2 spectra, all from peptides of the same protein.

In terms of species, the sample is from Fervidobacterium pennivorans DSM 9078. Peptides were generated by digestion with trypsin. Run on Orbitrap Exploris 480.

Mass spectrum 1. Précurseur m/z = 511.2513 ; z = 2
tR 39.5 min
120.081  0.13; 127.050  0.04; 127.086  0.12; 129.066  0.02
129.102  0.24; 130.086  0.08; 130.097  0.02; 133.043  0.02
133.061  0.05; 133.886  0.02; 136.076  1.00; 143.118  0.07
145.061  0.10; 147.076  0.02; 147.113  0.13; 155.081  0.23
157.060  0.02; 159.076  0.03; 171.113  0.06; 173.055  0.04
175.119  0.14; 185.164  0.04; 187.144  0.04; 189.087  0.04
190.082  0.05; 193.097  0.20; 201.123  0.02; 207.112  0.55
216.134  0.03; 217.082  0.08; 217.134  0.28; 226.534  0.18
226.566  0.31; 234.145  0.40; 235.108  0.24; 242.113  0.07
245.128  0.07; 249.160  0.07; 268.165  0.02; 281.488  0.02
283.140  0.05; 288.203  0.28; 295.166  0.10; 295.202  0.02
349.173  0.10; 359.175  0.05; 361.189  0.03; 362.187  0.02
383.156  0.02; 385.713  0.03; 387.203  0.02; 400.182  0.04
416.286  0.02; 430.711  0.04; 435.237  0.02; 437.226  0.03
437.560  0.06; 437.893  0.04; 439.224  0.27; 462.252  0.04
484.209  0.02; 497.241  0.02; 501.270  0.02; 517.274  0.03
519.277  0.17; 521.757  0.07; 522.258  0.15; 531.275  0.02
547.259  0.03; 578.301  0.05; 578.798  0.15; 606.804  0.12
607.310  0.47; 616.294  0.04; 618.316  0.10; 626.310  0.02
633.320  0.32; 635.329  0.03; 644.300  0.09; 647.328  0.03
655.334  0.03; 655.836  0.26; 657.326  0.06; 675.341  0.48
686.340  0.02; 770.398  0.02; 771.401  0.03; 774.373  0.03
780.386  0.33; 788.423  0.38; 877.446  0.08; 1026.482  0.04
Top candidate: SGPFNGLDSK [0.99]
Assigned peaks:
m/z 120.081: imm. F
m/z 127.050: b2-H2O
m/z 129.102: y1-H2O
m/z 130.086: y1-NH3
m/z 145.061: b2
m/z 147.113: y1
m/z 216.134: y2-H2O
m/z 234.145: y2
m/z 242.113: b3
m/z 349.173: y3
m/z 400.182: internal NGLD
m/z 430.711: y8-NH3^2
m/z 439.224: y8^2
m/z 462.252: y4
m/z 501.270: y5-H2O
m/z 519.277: y5
m/z 616.294: y6-NH3
m/z 633.320: y6
m/z 644.300: internal PFNGLD
m/z 780.386: y7
m/z 877.446: y8

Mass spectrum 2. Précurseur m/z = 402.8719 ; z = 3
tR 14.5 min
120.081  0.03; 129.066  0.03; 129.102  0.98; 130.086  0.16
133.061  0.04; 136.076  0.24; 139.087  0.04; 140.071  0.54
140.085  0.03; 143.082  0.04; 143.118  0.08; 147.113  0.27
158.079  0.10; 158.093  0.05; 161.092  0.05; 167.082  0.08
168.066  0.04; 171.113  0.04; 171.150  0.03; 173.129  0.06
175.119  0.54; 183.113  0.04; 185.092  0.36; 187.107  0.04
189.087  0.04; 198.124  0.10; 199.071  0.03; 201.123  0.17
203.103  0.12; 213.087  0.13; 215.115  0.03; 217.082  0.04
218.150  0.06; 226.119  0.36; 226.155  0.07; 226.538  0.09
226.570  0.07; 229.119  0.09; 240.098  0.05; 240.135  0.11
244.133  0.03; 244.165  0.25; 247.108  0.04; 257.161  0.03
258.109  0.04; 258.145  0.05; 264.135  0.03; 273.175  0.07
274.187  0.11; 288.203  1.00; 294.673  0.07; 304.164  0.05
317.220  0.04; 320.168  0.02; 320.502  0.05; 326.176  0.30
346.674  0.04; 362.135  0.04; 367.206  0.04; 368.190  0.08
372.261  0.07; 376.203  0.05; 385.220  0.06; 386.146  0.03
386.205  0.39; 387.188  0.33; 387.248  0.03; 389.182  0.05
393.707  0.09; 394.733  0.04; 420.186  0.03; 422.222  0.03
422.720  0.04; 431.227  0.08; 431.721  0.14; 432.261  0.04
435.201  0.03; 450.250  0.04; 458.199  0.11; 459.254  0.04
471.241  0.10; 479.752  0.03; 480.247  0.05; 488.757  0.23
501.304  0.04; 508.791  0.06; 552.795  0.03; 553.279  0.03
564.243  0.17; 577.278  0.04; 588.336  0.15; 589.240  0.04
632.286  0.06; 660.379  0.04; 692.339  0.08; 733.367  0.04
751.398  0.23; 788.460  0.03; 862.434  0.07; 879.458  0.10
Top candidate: ETPQYSEKPK [0.99]
Assigned peaks:
m/z 129.102: y1-H2O
m/z 130.086: y1-NH3
m/z 136.076: imm. Y
m/z 147.113: y1
m/z 203.103: a2
m/z 213.087: b2-H2O
m/z 226.155: y2-H2O
m/z 244.165: y2
m/z 294.673: y5^2
m/z 326.176: y8^3
m/z 372.261: y3
m/z 376.203: y6^2
m/z 389.182: internal PQY
m/z 431.227: y7-H2O^2
m/z 431.721: y7-NH3^2
m/z 479.752: y8-H2O^2
m/z 480.247: y8-NH3^2
m/z 488.757: y8^2
m/z 501.304: y4
m/z 588.336: y5
m/z 751.398: y6
m/z 862.434: y7-NH3
m/z 879.458: y7

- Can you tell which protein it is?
  Leucine--tRNA ligase (leuS, H9U9L7).

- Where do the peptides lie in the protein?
  ETPQYSEKPK (24-33), SGPFNGLDSK (384-393).

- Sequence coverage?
  Residue count: 20 covered of 818 total (2%).